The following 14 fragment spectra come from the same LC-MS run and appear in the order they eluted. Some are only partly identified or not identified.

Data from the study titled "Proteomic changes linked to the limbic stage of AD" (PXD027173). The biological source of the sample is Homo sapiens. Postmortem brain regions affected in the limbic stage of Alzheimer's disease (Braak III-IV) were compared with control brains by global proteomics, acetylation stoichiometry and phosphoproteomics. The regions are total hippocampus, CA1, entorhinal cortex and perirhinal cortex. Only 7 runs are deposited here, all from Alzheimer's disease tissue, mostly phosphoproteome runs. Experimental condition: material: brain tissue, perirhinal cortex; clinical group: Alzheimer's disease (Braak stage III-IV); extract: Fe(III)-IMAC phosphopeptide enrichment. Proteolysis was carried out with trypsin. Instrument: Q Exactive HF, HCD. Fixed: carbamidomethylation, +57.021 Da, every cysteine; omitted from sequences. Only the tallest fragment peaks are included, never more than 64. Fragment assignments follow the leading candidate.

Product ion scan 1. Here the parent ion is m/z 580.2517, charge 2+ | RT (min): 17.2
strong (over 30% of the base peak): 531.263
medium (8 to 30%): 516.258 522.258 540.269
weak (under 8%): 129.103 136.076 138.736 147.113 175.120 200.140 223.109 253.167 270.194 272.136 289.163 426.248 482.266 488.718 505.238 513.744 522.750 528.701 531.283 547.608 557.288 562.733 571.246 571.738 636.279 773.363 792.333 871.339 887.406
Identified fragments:
  175.12 y1+
  289.16 y2+
  505.24 y4+
  636.28 y5+
  270.19 b2+
  871.34 b7+
  272.14 y2-NH3+
  792.33 y7-H3PO4+
  253.17 b2-NH3+
  426.25 b4-H3PO4+
  557.29 b5-H3PO4+
  773.36 b7-H3PO4+
  887.41 b8-H3PO4+
  531.26 prec-H3PO4++
  571.25 prec-H2O++
  571.74 prec-NH3++
Suggested sequence: LRS[+79.9663]SMSENR [0.50] / LRSS[+79.9663]MSENR [0.50]
The fragments leave the site open.

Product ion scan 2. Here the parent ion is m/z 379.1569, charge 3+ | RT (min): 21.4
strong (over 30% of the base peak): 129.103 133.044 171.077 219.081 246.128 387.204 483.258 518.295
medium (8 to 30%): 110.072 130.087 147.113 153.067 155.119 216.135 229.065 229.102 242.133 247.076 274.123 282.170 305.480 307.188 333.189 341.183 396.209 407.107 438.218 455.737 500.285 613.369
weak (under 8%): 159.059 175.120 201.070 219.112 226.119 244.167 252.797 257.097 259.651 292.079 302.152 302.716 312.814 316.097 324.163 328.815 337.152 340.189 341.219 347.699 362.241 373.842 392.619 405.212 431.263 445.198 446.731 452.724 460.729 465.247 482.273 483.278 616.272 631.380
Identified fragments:
  147.11 y1+
  362.24 y3+
  616.27 y5+
  445.20 y7++
  247.08 b2+
  407.11 b3+
  129.10 y1-H2O+
  130.09 y1-NH3+
  431.26 y4-H3PO4+
  216.14 y4-H3PO4++
  518.30 y5-H3PO4+
  259.65 y5-H3PO4++
  631.38 y6-H3PO4+
  396.21 y7-H3PO4++
  229.07 b2-H2O+
  219.08 a2+
  133.04 immonium C(cam)
Suggested sequence: DMCLSS[+79.9663]SKK [0.85] / DMCLS[+79.9663]SSKK [0.15]
The fragments leave the site open.
PTMs: phosphorylation on S6 | Calculated monoisotopic mass: 1134.4450 Da | Precursor error: +3.4 ppm | Residues whose order the peaks leave open: D1-M2, S5-S6, S7-K8

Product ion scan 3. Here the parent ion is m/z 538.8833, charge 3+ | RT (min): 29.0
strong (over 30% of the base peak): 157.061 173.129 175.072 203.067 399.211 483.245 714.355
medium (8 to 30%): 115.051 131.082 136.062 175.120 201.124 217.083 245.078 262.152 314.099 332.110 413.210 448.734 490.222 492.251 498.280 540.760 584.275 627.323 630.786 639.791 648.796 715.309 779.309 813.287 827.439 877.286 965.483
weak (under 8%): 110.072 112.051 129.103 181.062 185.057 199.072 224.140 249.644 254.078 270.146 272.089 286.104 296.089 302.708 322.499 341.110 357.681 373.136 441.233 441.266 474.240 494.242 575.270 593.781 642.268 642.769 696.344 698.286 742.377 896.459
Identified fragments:
  175.12 y1+
  262.15 y2+
  399.21 y3+
  498.28 y4+
  249.64 y4++
  627.32 y5+
  714.36 y6+
  357.68 y6++
  827.44 y7+
  642.27 y11++
  203.07 b2+
  332.11 b3+
  696.34 y6-H2O+
  896.46 y8-H3PO4+
  448.73 y8-H3PO4++
  492.25 y9-H3PO4++
  715.31 y13-H3PO4++
  185.06 b2-H2O+
  314.10 b3-H2O+
  175.07 a2+
  173.13 LS-CO internal
  199.07 ES-H2O internal
  201.12 LS internal
  217.08 ES internal
  245.08 DE internal
  110.07 immonium H
  642.77 y11++ isotope
Suggested sequence: SDESDSS[+79.9663]LSEVHSR [0.95]
PTMs: phosphorylation on S7 | Calculated monoisotopic mass: 1613.6206 Da | Precursor error: +4.6 ppm | Residues whose order the peaks leave open: S1-D2, S4-S7

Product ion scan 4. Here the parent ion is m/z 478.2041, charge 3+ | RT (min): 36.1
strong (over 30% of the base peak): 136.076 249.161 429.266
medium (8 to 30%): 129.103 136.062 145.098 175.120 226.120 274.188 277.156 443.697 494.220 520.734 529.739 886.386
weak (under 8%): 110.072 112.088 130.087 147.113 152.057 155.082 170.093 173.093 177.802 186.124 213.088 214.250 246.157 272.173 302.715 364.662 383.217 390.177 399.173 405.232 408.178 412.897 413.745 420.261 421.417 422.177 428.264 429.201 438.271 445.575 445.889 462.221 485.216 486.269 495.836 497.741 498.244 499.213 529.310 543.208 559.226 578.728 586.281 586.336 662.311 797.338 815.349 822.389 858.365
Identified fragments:
  175.12 y1+
  246.16 y2+
  383.22 y3+
  498.24 y4+
  543.21 y9++
  578.73 y10++
  277.16 b2+
  364.66 y6-H3PO4++
  815.35 y7-H3PO4+
  408.18 y7-H3PO4++
  886.39 y8-H3PO4+
  443.70 y8-H3PO4++
  494.22 y9-H3PO4++
  529.74 y10-H3PO4++
  586.28 y11-H3PO4++
  249.16 a2+
  145.10 AT-CO internal
  155.08 AT-H2O internal
  173.09 AT internal
  110.07 immonium H
  112.09 immonium R-NH3
  136.08 immonium Y
Suggested sequence: YLATAST[+79.9663]M[+15.9949]DHAR [0.70] / YLATAS[+79.9663]TM[+15.9949]DHAR [0.30]
The fragments leave the site open.

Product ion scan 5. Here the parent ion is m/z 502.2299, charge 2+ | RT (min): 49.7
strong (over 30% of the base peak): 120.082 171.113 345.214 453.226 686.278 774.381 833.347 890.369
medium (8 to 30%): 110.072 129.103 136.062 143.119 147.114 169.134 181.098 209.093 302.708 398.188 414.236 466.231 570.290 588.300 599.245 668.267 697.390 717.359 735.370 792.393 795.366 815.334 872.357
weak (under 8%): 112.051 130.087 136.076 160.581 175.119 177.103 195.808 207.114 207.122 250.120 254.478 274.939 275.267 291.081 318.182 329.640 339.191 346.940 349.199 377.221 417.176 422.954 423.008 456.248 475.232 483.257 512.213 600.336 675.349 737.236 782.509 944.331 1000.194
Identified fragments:
  147.11 y1+
  345.21 y3+
  512.21 y4+
  599.25 y5+
  686.28 y6+
  833.35 y7+
  417.18 y7++
  890.37 y8+
  171.11 b2+
  318.18 b3+
  129.10 y1-H2O+
  130.09 y1-NH3+
  414.24 y4-H3PO4+
  588.30 y6-H3PO4+
  668.27 y6-H2O+
  735.37 y7-H3PO4+
  815.33 y7-H2O+
  792.39 y8-H3PO4+
  872.36 y8-H2O+
  143.12 a2+
  120.08 immonium F
Suggested sequence: LGFSSS[+79.9663]PTK [0.99]
PTMs: phosphorylation on S6 | Calculated monoisotopic mass: 1002.4423 Da | Precursor error: +2.9 ppm | Residues whose order the peaks leave open: P7-T8

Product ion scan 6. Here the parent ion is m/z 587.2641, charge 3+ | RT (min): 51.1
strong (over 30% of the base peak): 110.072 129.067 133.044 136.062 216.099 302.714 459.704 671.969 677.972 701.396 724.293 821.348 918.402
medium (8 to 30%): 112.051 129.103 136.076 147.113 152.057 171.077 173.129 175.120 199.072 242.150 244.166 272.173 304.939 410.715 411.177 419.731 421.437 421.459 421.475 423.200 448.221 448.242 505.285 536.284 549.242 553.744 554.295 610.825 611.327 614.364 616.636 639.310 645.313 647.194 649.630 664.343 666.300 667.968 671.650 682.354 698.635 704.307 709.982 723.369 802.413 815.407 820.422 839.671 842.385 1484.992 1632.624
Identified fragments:
  147.11 y1+
  724.29 y6+
  821.35 y7+
  411.18 y7++
  918.40 y8+
  459.70 y8++
  129.07 b2+
  554.30 b7+
  682.35 b8+
  842.39 b9+
  129.10 y1-H2O+
  723.37 y7-H3PO4+
  820.42 y8-H3PO4+
  410.72 y8-H3PO4++
  423.20 b6-H2O+
  536.28 b7-H2O+
  664.34 b8-H2O+
  133.04 immonium C(cam)
Suggested sequence: AGGGPTLQCPPPSS[+79.9663]PEK [0.80] / AGGGPTLQCPPPS[+79.9663]SPEK [0.10]
The fragments leave the site open.

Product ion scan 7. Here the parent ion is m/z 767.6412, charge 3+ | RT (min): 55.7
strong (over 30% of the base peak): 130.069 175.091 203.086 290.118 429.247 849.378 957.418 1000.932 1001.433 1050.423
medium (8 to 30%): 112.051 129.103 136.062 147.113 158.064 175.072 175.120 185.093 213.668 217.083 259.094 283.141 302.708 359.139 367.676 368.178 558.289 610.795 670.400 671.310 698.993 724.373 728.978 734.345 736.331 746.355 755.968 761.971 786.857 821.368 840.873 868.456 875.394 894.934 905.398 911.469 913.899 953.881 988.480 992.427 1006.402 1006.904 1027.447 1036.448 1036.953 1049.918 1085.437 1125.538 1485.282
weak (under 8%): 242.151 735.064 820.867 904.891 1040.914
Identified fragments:
  147.11 y1+
  429.25 y4+
  558.29 y5+
  746.36 y7+
  875.39 y8+
  988.48 y9+
  1125.54 y10+
  671.31 y12++
  1006.40 y18++
  1049.92 y19++
  1085.44 y20++
  203.09 b2+
  290.12 b3+
  129.10 y1-H2O+
  820.87 y15-H3PO4++
  849.38 y16-H3PO4++
  913.90 y17-H3PO4++
  953.88 y17-H2O++
  957.42 y18-H3PO4++
  1000.93 y19-H3PO4++
  1040.91 y19-H2O++
  1036.45 y20-H3PO4++
  359.14 b4-H2O+
  175.09 a2+
  761.97 prec-NH3+++
  175.07 SS internal
  217.08 SE internal
  283.14 PGQ internal
  821.37 y15-H3PO4++ isotope
  1001.43 y19-H3PO4++ isotope
  1006.90 y18++ isotope
  1036.95 y20-H3PO4++ isotope
Suggested sequence: MASSEGS[+79.9663]TESEHLEGMEPGQK [0.65] / MASSEGST[+79.9663]ESEHLEGMEPGQK [0.30]
The fragments leave the site open.

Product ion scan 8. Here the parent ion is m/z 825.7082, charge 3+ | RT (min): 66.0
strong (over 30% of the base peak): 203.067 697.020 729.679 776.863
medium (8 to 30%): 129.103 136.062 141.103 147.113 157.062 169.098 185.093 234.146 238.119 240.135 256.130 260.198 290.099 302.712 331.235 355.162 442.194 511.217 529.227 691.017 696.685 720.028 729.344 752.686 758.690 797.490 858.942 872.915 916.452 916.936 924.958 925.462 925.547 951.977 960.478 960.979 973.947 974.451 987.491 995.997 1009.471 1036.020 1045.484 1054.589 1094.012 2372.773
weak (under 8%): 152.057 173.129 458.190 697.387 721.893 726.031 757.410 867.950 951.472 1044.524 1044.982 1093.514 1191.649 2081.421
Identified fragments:
  147.11 y1+
  260.20 y2+
  331.24 y3+
  797.49 y7+
  925.55 y8+
  1054.59 y9+
  1191.65 y10+
  872.92 y15++
  973.95 y17++
  1009.47 y18++
  1044.98 y19++
  1093.51 y20++
  729.34 y20+++
  203.07 b2+
  290.10 b3+
  458.19 b5+
  529.23 b6+
  129.10 y1-H2O+
  924.96 y17-H3PO4++
  960.48 y18-H3PO4++
  996.00 y19-H3PO4++
  1044.52 y20-H3PO4++
  511.22 b6-H2O+
  238.12 SPA-H2O internal
  240.14 PAA internal
  256.13 SPA internal
  355.16 EQP internal
  442.19 PAADS internal
  925.46 y17-H3PO4++ isotope
  960.98 y18-H3PO4++ isotope
  974.45 y17++ isotope
  1094.01 y20++ isotope
Suggested sequence: SDSPAADSDASS[+79.9663]LHEQPQQIAIK [0.50] / SDSPAADSDAS[+79.9663]SLHEQPQQIAIK [0.40] / SDSPAADS[+79.9663]DASSLHEQPQQIAIK [0.05]
The fragments leave the site open.

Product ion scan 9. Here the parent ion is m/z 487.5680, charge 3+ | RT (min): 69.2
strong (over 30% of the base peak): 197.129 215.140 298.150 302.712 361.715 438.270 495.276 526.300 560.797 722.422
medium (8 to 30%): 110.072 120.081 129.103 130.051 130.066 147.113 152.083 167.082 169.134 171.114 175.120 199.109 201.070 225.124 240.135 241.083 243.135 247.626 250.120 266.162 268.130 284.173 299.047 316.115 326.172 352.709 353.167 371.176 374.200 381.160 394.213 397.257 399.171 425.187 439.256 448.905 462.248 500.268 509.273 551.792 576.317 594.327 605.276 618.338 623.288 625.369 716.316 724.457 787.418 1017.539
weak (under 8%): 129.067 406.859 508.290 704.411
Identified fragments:
  147.11 y1+
  284.17 y2+
  397.26 y3+
  526.30 y4+
  625.37 y5+
  722.42 y6+
  361.72 y6++
  406.86 y10+++
  243.14 b2+
  129.10 y1-H2O+
  266.16 y2-H2O+
  508.29 y4-H2O+
  509.27 y4-NH3+
  704.41 y6-H2O+
  352.71 y6-H2O++
  495.28 y9-H3PO4++
  560.80 y10-H3PO4++
  225.12 b2-H2O+
  215.14 a2+
  326.17 PVE internal
  439.26 PVEL internal
  576.32 PVELH internal
  110.07 immonium H
Suggested sequence: EIMS[+79.9663]PTPVELHK [0.90] / EIMSPT[+79.9663]PVELHK [0.05]
The fragments leave the site open.
PTMs: phosphorylation on S4 | Calculated monoisotopic mass: 1459.6782 Da | Precursor error: +2.7 ppm | Residues whose order the peaks leave open: E1-I2, M3-T6

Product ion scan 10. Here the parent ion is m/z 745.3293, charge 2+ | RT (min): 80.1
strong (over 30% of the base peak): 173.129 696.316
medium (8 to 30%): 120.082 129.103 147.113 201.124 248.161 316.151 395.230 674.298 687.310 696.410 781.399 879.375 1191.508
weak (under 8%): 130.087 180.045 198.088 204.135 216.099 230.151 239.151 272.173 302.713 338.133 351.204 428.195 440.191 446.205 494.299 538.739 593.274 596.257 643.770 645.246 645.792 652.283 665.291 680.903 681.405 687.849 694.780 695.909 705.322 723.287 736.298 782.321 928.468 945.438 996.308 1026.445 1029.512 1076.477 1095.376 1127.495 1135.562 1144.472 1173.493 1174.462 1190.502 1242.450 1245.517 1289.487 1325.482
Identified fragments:
  272.17 y2+
  782.32 y6+
  879.38 y7+
  440.19 y7++
  1026.45 y8+
  1127.50 y9+
  216.10 b3+
  781.40 y7-H3PO4+
  928.47 y8-H3PO4+
  1029.51 y9-H3PO4+
  198.09 b3-H2O+
  446.21 b5-H2O+
  593.27 b6-H2O+
  120.08 immonium F
Suggested sequence: GSAFTFPSQQS[+79.9663]PR [0.90] / GSAFTFPS[+79.9663]QQSPR [0.05]
The fragments leave the site open.
PTMs: phosphorylation on S11 | Calculated monoisotopic mass: 1488.6399 Da | Precursor error: +2.8 ppm | Residues whose order the peaks leave open: G1-A3, S8-S11, P12-R13

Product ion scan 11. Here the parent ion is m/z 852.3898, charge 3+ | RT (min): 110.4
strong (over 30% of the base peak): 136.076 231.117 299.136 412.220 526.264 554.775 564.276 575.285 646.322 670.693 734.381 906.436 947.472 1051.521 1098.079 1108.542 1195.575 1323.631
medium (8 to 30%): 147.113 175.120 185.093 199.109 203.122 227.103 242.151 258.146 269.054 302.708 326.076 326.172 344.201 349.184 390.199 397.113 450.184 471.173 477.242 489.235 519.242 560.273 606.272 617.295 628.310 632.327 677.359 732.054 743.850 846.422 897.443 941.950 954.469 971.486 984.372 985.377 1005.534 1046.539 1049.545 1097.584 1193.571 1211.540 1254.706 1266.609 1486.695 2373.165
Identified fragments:
  175.12 y1+
  349.18 y3+
  477.24 y4+
  564.28 y5+
  677.36 y6+
  734.38 y7+
  897.44 y8+
  954.47 y9+
  1051.52 y10+
  526.26 y10++
  1108.54 y11+
  554.78 y11++
  1195.58 y12+
  1266.61 y13+
  1323.63 y14+
  1486.70 y15+
  743.85 y15++
  906.44 y18++
  941.95 y19++
  269.05 b2+
  326.08 b3+
  397.11 b4+
  299.14 b4-H3PO4+
  412.22 b5-H3PO4+
  575.29 b6-H3PO4+
  646.32 b7-H3PO4+
  971.49 b10-H3PO4+
  199.11 PE-CO internal
  227.10 PE internal
  242.15 GAL internal
  258.15 GIS internal
  326.17 PEV internal
  489.24 PEVY internal
  617.30 PEVYGA internal
  136.08 immonium Y
Suggested sequence: ST[+79.9663]GALYAPEVYGASGPGYGISQSSR [0.55] / S[+79.9663]TGALYAPEVYGASGPGYGISQSSR [0.45]
The fragments leave the site open.

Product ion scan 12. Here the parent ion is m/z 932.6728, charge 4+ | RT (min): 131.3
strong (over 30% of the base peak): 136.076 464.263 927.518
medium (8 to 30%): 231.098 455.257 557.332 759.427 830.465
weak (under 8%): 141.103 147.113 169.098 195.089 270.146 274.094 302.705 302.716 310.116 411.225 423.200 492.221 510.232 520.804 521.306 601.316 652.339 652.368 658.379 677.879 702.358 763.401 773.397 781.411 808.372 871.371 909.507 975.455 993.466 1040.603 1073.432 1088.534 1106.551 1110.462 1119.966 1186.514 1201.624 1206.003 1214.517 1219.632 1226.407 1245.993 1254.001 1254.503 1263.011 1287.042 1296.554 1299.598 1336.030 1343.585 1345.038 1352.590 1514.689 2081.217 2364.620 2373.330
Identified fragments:
  147.11 y1+
  557.33 y5+
  658.38 y6+
  759.43 y7+
  830.47 y8+
  927.52 y9+
  464.26 y9++
  1040.60 y10+
  520.80 y10++
  195.09 b2+
  310.12 b3+
  423.20 b4+
  871.37 b8+
  1073.43 b10+
  1186.51 b11+
  1299.60 b12+
  1514.69 b14+
  808.37 b15++
  1263.01 b24++
  909.51 y9-H2O+
  455.26 y9-H2O++
  492.22 b5-H3PO4+
  702.36 b7-H3PO4+
  773.40 b8-H3PO4+
  975.46 b10-H3PO4+
  1088.53 b11-H3PO4+
  1201.62 b12-H3PO4+
  601.32 b12-H3PO4++
  1110.46 b21-H2O++
  1254.00 b24-H2O++
  1254.50 b24-NH3++
  1336.03 b25-NH3++
  141.10 PA-CO internal
  169.10 PA internal
  270.15 PAT internal
  411.23 PALE internal
  136.08 immonium Y
Suggested sequence: GHDLS[+79.9663]PLASDILTNTSGSM[+15.9949]DEGDDYLPATTPALEK [0.95] / GHDLSPLAS[+79.9663]DILTNTSGSM[+15.9949]DEGDDYLPATTPALEK [0.05]
The fragments leave the site open.
PTMs: phosphorylation on S5 and oxidation on M19 | Calculated monoisotopic mass: 3726.6496 Da | Precursor error: +3.4 ppm | Residues whose order the peaks leave open: G1-H2, S5-A8, S9-D10, T13-N14, S16-D24, P31-E34

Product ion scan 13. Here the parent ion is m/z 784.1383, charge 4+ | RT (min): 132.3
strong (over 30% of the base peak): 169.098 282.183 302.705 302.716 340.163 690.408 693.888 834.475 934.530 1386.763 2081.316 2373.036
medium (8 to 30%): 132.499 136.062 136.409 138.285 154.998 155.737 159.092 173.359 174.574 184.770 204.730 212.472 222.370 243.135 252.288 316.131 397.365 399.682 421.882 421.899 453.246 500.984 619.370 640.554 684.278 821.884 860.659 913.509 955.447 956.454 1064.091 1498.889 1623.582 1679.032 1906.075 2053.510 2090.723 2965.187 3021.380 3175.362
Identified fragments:
  690.41 y6+
  934.53 y8+
  1386.76 y12+
  693.89 y12++
  834.48 y15++
  913.51 y17++
  1064.09 y20++
  316.13 b2+
  684.28 b6-H3PO4+
  282.18 PAI internal
  340.16 PQN internal
  453.25 IPQN internal
  159.09 immonium W
Suggested sequence: WENQGS[+79.9663]PQTSLSAPAIPQNLPFPPALHR [0.85]
PTMs: phosphorylation on S6 | Calculated monoisotopic mass: 3132.5182 Da | Precursor error: +1.9 ppm | Residues whose order the peaks leave open: W1-E2, N3-Q8, T9-L11, S12-A13, P14-I16, P17-L20, P21-F22, P23-R28

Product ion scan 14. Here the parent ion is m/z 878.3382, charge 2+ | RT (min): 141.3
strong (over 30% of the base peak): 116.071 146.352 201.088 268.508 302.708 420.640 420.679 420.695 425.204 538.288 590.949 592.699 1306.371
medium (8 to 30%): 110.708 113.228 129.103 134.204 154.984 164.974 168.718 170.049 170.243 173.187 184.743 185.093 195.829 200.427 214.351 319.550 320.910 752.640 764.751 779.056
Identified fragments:
  116.07 y1+
  425.20 b4+
  538.29 b5+
  185.09 y2-H3PO4+
Suggested sequence: [-17.0265]-QLAELETEDGM[+15.9949]QES[+79.9663]P [0.85]
PTMs: cyclisation to pyroglutamate on the N-terminus, oxidation on M11 and phosphorylation on S14 | Calculated monoisotopic mass: 1754.6594 Da | Precursor error: +1.4 ppm | Residues whose order the peaks leave open: Q1-E4, E6-S14